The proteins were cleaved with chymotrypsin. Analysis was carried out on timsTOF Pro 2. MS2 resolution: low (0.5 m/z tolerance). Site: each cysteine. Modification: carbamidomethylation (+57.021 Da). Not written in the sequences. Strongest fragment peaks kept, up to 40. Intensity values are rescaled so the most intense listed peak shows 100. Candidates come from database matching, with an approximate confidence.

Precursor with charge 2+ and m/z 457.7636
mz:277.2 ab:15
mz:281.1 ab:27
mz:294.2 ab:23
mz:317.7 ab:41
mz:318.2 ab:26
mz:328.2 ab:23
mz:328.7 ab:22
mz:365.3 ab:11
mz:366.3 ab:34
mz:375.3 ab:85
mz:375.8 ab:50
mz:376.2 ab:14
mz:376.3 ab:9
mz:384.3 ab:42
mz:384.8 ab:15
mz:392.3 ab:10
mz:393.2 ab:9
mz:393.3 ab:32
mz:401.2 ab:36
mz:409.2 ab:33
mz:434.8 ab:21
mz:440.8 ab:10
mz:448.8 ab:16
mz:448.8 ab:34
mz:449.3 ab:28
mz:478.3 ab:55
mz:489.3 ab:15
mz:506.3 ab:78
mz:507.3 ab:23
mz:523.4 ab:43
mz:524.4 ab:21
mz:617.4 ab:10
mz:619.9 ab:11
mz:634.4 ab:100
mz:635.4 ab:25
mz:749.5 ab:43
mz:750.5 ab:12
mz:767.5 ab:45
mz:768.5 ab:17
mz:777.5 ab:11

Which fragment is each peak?
277.2 b2-NH3
281.1 y2
294.2 b2
317.7 b5 2+
365.3 a3
375.3 b3-H2O or b6 2+
393.3 b3
409.2 y3
448.8 parent-H2O 2+
489.3 b4-NH3
506.3 b4
507.3 b4 isotope
617.4 b5-NH3
634.4 b5
635.4 b5 isotope
749.5 b6
750.5 b6 isotope
777.5 y6

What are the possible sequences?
{"HRVIKDF": "very strong"}

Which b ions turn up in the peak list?
b2, b3, b4, b5 and b6.

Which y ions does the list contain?
y2, y3 and y6.

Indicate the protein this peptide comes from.
Peptidyl-prolyl cis-trans isomerase H (PPIH, O43447), residues 66 to 72; the same sequence is also encoded elsewhere (other genes: 2).